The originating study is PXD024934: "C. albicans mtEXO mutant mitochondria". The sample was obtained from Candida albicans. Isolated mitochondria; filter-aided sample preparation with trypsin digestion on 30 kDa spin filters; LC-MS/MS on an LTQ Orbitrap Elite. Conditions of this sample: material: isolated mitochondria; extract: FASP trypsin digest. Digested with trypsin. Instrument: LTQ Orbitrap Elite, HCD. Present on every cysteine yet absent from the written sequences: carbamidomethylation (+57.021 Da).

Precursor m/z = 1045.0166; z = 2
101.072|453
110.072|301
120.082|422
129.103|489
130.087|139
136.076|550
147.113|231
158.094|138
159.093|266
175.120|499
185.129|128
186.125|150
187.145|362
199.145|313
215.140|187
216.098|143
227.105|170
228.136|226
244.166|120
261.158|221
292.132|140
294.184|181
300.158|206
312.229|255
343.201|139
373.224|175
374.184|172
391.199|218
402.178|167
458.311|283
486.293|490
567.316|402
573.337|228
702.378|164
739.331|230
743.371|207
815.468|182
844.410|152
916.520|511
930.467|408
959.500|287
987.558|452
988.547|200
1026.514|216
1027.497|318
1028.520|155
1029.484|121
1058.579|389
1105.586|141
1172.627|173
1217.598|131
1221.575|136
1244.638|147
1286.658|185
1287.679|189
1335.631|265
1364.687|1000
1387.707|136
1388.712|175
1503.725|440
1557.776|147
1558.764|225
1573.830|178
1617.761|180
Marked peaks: 101.072 is immonium Q; 158.094 is y1-NH3; 175.120 is y1; 187.145 is a2; 215.140 is b2; 300.158 is internal DLA; 343.201 is b3; 458.311 is y4; 573.337 is y5; 702.378 is y6; 743.371 is y14-H2O^2; 815.468 is y7; 916.520 is y8; 987.558 is y9; 1058.579 is y10; 1172.627 is y11; 1287.679 is y12; 1388.712 is y13; 1503.725 is y14; 1617.761 is y15
Top candidate: TLQENDTN(deam)NAATLEDLAVR
Confidence in the match: 85%
Alternatives: TLQENDTNN(deam)AATLEDLAVR (prob. 5%)
Positional isomers that this scan does not fully resolve.
Modified residues: deamidation on N8
Precursor error: +10.3 ppm
Backbone bonds with an ion: 15 of 18
Taxon: Candida albicans
Stretches of unproven order: T1-L2, L16-V18